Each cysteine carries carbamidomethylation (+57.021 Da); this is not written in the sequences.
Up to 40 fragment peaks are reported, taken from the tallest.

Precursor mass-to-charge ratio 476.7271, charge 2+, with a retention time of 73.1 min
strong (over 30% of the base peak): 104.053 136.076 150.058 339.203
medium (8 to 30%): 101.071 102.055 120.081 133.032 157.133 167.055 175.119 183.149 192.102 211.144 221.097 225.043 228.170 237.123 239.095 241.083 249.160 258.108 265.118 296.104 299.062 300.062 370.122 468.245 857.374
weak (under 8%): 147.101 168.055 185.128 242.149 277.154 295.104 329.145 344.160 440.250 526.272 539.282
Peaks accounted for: y1 = 150.06 | y2 = 221.10 | b2 = 265.12 | b3-18 = 344.16 | a2 = 237.12 | internal QEA = 329.15 | internal PLQ = 339.20 | internal TPLQ = 440.25 | internal PLQE = 468.25 | internal PLQEA = 539.28 | Q immonium = 101.07 | E immonium = 102.06 | M immonium = 104.05 | Y immonium = 136.08
First choice: YTPLQEAM (very low, 30%)
Neutral mass: 951.440 Da

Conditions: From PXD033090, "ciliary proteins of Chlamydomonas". The sample was prepared from Chlamydomonas reinhardtii. Sample conditions: strain: 21gr (CC-1690, mt+); genotype: wild type; material: cilia. Proteins were subjected to digestion with trypsin. Mass spectrometer: Q Exactive HF. Fragmentation method: HCD.